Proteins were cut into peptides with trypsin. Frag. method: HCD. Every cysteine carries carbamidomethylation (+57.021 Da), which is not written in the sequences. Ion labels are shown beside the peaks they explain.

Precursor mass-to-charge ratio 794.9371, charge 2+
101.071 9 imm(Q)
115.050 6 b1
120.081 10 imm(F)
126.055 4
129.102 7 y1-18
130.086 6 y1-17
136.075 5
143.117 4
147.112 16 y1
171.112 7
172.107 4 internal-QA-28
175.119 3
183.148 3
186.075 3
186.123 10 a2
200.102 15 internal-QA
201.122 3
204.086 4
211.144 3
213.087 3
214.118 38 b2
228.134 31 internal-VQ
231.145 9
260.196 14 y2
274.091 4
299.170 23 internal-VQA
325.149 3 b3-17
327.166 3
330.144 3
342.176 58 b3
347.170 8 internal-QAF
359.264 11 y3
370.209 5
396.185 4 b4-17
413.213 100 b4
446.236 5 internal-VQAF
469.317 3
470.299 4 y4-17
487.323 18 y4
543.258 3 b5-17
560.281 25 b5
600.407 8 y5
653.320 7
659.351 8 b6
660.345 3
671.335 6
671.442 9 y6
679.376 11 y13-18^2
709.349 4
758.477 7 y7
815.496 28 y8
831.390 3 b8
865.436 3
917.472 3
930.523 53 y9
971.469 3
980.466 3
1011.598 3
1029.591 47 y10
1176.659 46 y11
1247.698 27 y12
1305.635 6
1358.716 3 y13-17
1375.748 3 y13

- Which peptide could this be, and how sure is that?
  {"(+43.01)-AVQAFVDGSAIQVLK": 0.99}